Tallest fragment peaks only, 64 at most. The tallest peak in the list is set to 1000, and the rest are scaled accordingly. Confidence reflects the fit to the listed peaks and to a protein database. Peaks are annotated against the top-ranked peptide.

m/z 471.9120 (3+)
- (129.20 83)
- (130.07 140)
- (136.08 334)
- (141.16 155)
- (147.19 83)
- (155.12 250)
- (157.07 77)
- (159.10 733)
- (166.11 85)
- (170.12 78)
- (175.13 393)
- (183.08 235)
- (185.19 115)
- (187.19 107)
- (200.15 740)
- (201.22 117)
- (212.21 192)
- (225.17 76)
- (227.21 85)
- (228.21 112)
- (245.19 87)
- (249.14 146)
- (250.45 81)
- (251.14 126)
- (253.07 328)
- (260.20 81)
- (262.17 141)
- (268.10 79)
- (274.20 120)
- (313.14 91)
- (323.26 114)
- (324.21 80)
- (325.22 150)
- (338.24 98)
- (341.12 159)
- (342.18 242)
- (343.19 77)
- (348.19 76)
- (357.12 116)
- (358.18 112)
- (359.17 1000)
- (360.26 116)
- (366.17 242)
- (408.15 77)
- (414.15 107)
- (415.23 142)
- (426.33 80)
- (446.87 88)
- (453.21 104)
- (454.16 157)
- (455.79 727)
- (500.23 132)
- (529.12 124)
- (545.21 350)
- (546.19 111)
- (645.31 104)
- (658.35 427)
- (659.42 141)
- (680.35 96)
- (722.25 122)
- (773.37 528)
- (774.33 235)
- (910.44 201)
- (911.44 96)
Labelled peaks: y(1) (175.13) | y(2) (262.17) | y(3) (359.17) | y(4) (545.21) | y(5) (658.35) | y(6) (773.37) | y(7) (910.44) | y(7) 2+ (455.79) | b(2) (228.21) | y(1)-H2O (157.07) | b(7)-H2O 2+ (426.33) | a(2) (200.15) | y(3)-NH3 or y(8) 3+ (342.18) | Imm-Y (136.08) | Imm-W (159.10) | y(3) M+1 (360.26) | y(4) M+1 (546.19) | y(5) M+1 (659.42) | y(6) M+1 (774.33) | y(7) M+1 (911.44)
Interpretation: NIYLHDIWPSR
Match confidence: 0.99
Modified residues: none; Calculated monoisotopic mass: 1412.7201 Da; Bond coverage: 8 of 10; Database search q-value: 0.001; Protein: Iron-responsive element-binding protein 2 (IREB2, P48200); Position in protein: 658-668; Residues the ladder does not order: N1-I2, Y3-L4

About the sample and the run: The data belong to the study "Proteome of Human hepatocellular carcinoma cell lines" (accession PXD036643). organism=Homo sapiens. Recorded for this sample: run type: fraction series; strain: HCCLM3; material: cultured cells; health: hepatocellular carcinoma; medium: DMEM with 10% fetal bovine serum; extract: whole-cell lysate tryptic peptides, high-pH reversed-phase fractionated; fraction: 6. Proteins were cut into peptides with trypsin. Mass spectrometer: Q Exactive HF. Fragmentation method: HCD. Fragment tolerance: 0.5 m/z.